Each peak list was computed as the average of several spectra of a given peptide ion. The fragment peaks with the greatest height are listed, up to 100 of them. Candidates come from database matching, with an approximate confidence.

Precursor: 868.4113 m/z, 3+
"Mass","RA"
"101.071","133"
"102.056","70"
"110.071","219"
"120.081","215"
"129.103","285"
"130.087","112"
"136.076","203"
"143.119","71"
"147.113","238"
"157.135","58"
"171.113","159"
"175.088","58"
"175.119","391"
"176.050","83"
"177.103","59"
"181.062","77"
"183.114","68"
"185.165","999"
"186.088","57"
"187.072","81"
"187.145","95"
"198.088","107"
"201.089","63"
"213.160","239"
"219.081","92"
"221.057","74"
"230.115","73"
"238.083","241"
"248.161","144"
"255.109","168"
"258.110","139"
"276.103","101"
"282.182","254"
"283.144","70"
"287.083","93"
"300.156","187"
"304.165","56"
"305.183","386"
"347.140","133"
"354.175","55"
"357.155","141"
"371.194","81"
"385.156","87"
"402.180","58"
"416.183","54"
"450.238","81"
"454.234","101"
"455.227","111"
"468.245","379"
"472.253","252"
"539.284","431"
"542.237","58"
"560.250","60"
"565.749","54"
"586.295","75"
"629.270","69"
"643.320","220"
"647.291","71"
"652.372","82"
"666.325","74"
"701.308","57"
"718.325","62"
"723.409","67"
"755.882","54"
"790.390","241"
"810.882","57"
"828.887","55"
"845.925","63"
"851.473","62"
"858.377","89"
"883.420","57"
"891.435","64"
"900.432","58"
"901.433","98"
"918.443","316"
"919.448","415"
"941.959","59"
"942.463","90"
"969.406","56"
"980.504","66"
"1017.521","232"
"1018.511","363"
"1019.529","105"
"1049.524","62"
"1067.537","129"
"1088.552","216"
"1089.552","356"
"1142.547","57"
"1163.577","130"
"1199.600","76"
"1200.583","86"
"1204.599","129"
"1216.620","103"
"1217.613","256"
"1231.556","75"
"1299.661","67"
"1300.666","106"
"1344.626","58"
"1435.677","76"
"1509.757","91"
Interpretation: VIC[Carbamidomethyl]Q[Oxidation]GFTGSQGTFHSEQAIAYGTK
Posterior probability: 99%
Bond coverage: 15 of 23
Protein match: Succinate--CoA ligase [ADP-forming] subunit alpha (sucD, P0AGE9)
Organism: Escherichia coli
Peak identities: 147.113 y(1), 248.161 y(2), 305.183 y(3), 468.245 y(4), 539.284 y(5), 652.372 y(6), 723.409 y(7), 851.473 y(8), 980.504 y(9), 1067.537 y(10), 1204.599 y(11), 1509.757 y(14), 891.435 y(17)^2+, 941.959 y(18)^2+, 213.160 b(2), 129.103 y(1)-18, 130.087 y(1)-17, 450.238 y(4)-18, 1049.524 y(10)-18, 1435.677 y(13)-17, 810.882 y(15)-17^2+, 185.165 a(2), 416.183 internal-SEQA, 101.071 Q immonium, 102.056 E immonium, 110.071 H immonium, 120.081 F immonium, 136.076 Y immonium, 942.463 y(18)^2+ isotope

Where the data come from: Sampled organism(s): Escherichia coli. The technique used to fragment the peptides was HCD.